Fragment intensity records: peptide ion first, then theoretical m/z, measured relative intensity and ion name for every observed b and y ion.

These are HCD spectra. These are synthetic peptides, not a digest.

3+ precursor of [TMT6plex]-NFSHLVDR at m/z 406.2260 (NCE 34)
```
175.12=79.6 = y1
290.15=16.9 = y2
320.18=30.5 = y5^2
344.21=49.1 = b1
358.19=40.7 = b4^2
363.70=3.4 = y6^2
389.21=94.9 = y3
414.73=6.8 = b5^2
437.23=1.7 = y7^2
491.28=52.5 = b2
502.30=100.0 = y4
521.78=1.7 = b7^2
578.31=84.8 = b3
639.36=15.3 = y5
715.37=10.2 = b4
726.39=3.4 = y6
```

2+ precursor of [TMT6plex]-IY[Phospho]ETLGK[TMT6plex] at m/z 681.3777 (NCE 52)
```
343.25=100.0 = b1
376.28=29.0 = y1
433.30=51.0 = y2
546.38=15.0 = y3
586.28=27.0 = b2
647.43=8.0 = y4
715.33=18.0 = b3
776.47=3.0 = y5
816.37=3.0 = b4
```

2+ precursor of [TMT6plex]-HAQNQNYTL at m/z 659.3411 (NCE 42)
```
132.10=8.0 = y1
233.15=25.0 = y2
340.69=86.0 = b4^2
367.23=100.0 = b1
404.72=53.0 = b5^2
438.27=88.0 = b2
461.74=13.0 = b6^2
543.27=4.0 = b7^2
566.32=68.0 = b3
680.37=51.0 = b4
808.43=18.0 = b5
922.47=18.0 = b6
```

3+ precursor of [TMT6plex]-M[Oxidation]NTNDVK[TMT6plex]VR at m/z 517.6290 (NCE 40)
```
175.12=83.0 = y1
274.19=6.0 = y2
316.23=5.0 = y3^2
365.76=100.0 = y4^2
377.21=3.0 = b1
423.27=5.0 = y5^2
480.30=19.0 = y6^2
491.25=7.0 = b2
530.82=7.0 = y7^2
587.84=28.0 = y8^2
631.45=3.0 = y3
639.35=4.0 = b7^2
730.51=4.0 = y4
821.37=5.0 = b5
845.54=3.0 = y5
959.58=4.0 = y6
1060.63=3.0 = y7
```

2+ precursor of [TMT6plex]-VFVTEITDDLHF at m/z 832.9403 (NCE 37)
```
166.09=4.0 = y1
303.15=58.0 = y2
329.24=24.0 = b1
416.23=7.0 = y3
476.31=29.0 = b2
531.26=3.0 = y4
575.38=32.0 = b3
646.28=2.0 = y5
676.42=22.0 = b4
747.33=3.0 = y6
805.47=86.0 = b5
860.41=2.0 = y7
918.55=40.0 = b6
989.46=1.0 = y8
1019.60=10.0 = b7
1090.51=3.0 = y9
1134.62=15.0 = b8
1189.57=2.0 = y10
1249.65=100.0 = b9
1336.64=3.0 = y11
1362.74=20.0 = b10
```

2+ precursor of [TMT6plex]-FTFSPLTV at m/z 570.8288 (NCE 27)
```
118.09=5.0 = y1
219.13=72.0 = y2
377.24=2.0 = b1
429.27=14.0 = y4
478.29=3.0 = b2
516.30=1.0 = y5
625.35=11.0 = b3
712.39=100.0 = b4
809.44=2.0 = b5
922.52=77.0 = b6
1023.57=6.0 = b7
```

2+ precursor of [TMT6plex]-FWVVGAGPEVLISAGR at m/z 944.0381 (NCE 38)
```
175.12=15.0 = y1
377.24=92.0 = b1
503.29=15.0 = y5
563.32=87.0 = b2
662.39=100.0 = b3
715.45=22.0 = y7
761.45=59.0 = b4
818.48=17.0 = b5
889.51=22.0 = b6
941.54=20.0 = y9
946.53=38.0 = b7
998.56=44.0 = y10
1126.62=74.0 = y12
1225.69=79.0 = y13
1324.76=38.0 = y14
1510.84=31.0 = y15
```

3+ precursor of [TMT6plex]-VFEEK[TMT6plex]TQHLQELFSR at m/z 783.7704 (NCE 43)
```
175.12=91.0 = y1
262.15=22.0 = y2
329.24=100.0 = b1
409.22=18.0 = y3
476.31=47.0 = b2
522.30=52.0 = y4
546.33=30.0 = b5^2
596.85=23.0 = b6^2
605.35=76.0 = b3
651.35=20.0 = y5
660.88=63.0 = b7^2
729.41=12.0 = b8^2
734.39=48.0 = b4
779.40=24.0 = y6
892.49=29.0 = y7
1029.55=25.0 = y8
1091.65=8.0 = b5
1157.61=14.0 = y9
1258.65=21.0 = y10
```

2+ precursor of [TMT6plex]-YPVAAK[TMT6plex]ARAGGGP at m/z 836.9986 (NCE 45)
```
116.07=6.0 = y1
173.09=5.0 = y2
393.23=100.0 = b1
490.29=14.0 = b2
514.27=8.0 = y6
542.82=4.0 = y10^2
544.85=4.0 = b6^2
585.31=10.0 = y7
589.35=13.0 = b3
592.36=8.0 = y11^2
640.89=19.0 = y12^2
660.39=11.0 = b4
731.43=5.0 = b5
942.57=7.0 = y8
1013.61=9.0 = y9
1084.64=13.0 = y10
1183.71=29.0 = y11
1280.76=88.0 = y12
```

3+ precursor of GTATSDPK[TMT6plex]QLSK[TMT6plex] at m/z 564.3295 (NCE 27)
```
159.08=4.0 = b2
331.16=11.0 = b4
376.28=11.0 = y1
463.31=54.0 = y2
533.22=9.0 = b6
576.39=17.0 = y3
579.88=100.0 = y6^2
614.84=4.0 = b10^2
637.40=24.0 = y7^2
680.91=38.0 = y8^2
704.45=9.0 = y4
731.44=28.0 = y9^2
766.96=9.0 = y10^2
```

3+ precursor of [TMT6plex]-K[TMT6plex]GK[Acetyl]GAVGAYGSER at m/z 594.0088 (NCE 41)
```
175.12=100.0 = y1
294.22=12.0 = b1^2
304.16=8.0 = y2
322.73=7.0 = b2^2
407.78=32.0 = b3^2
436.29=58.0 = b4^2
448.22=17.0 = y4
471.81=68.0 = b5^2
521.34=44.0 = b6^2
549.86=94.0 = b7^2
585.37=87.0 = b8^2
611.28=16.0 = y5
666.91=14.0 = b9^2
682.32=11.0 = y6
695.42=19.0 = b10^2
738.93=10.0 = b11^2
739.34=60.0 = y7
803.45=21.0 = b12^2
838.41=20.0 = y8
909.44=11.0 = y9
942.61=10.0 = b5
966.46=30.0 = y10
1193.59=34.0 = y12
```

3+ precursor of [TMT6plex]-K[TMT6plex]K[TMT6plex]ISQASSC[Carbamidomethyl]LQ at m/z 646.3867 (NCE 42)
```
147.08=100.0 = y1
260.16=22.0 = y2
294.22=4.0 = b1^2
472.85=10.0 = b2^2
572.90=18.0 = b4^2
587.43=14.0 = b1
636.93=48.0 = b5^2
672.45=52.0 = b6^2
715.97=62.0 = b7^2
759.48=43.0 = b8^2
839.50=10.0 = b9^2
```

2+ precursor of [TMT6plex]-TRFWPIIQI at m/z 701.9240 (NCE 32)
```
132.10=2.0 = y1
260.16=18.0 = y2
373.24=7.0 = y3
410.74=7.0 = b4^2
459.26=23.0 = b5^2
487.32=3.0 = b2
515.81=61.0 = b6^2
572.35=73.0 = b7^2
583.38=6.0 = y5
634.39=4.0 = b3
636.38=100.0 = b8^2
769.46=1.0 = y6
820.47=13.0 = b4
917.52=1.0 = b5
1030.60=26.0 = b6
1143.69=29.0 = b7
1271.75=3.0 = b8
```